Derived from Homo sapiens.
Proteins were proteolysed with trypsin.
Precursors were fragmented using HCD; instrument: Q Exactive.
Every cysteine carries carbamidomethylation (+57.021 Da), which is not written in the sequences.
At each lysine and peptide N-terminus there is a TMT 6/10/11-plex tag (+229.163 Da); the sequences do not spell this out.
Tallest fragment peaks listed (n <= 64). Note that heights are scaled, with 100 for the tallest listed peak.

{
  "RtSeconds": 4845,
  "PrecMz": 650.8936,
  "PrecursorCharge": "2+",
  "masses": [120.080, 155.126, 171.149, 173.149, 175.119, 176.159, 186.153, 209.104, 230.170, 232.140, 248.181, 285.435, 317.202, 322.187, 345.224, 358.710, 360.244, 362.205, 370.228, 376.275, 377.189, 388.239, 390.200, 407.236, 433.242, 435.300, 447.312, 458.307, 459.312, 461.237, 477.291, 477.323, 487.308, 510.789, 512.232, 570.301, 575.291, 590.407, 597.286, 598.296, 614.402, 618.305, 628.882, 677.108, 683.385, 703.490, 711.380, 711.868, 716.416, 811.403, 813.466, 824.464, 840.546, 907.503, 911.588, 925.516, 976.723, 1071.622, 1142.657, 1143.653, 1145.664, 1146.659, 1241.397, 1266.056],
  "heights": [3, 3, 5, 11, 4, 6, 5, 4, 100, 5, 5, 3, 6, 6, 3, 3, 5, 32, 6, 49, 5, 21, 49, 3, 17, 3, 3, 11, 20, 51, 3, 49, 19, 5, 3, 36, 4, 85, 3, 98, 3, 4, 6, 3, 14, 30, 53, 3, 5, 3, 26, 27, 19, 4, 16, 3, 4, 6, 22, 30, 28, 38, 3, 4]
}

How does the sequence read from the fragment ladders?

For precursor m/z 650.8936 and charge 2+: neutral mass 1299.773 Da.

The y ladder begins at 19.018 (water plus a proton) and is read from the C-terminus:
y1 376.275: +357.257 = K(+229.16)
y2 477.323: +101.048 = T
y3 590.407: +113.084 = L/I
y4 703.490: +113.083 = L/I
y5 840.546: +137.056 = H
y6 911.588: +71.042 = A
From the end of the y ladder to the whole peptide (MH+): 389.19 = C(+57.02) with the terminal +229.16

Here is the b series, read from the N-terminus and starting from a proton (1.007):
b1 390.200: +389.193 = C(+57.02) with the terminal +229.16
b2 461.237: +71.037 = A
b3 598.296: +137.059 = H
b4 711.380: +113.084 = L/I
b5 824.464: +113.084 = L/I
b6 925.516: +101.052 = T
Remainder from the last b ion to MH+ minus water: 357.25 = K(+229.16)

CAHILTK, calculated mass 1299.774 Da, is the peptide that was matched. The masses do not tell L from I, so that choice is not read from the ladders.

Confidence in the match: 0.99
What each peak is: 376.275 is y1 | 477.323 is y2 | 590.407 is y3 | 703.490 is y4 | 840.546 is y5 | 911.588 is y6 | 390.200 is b1 | 461.237 is b2 | 598.296 is b3 | 711.380 is b4 | 824.464 is b5 | 925.516 is b6 | 459.312 is y2-H2O | 907.503 is b6-H2O | 362.205 is a1 | 433.242 is a2 | 570.301 is a3 | 683.385 is a4 | 209.104 is int. AH | 322.187 is int. AHI | 230.170 is cleaved tag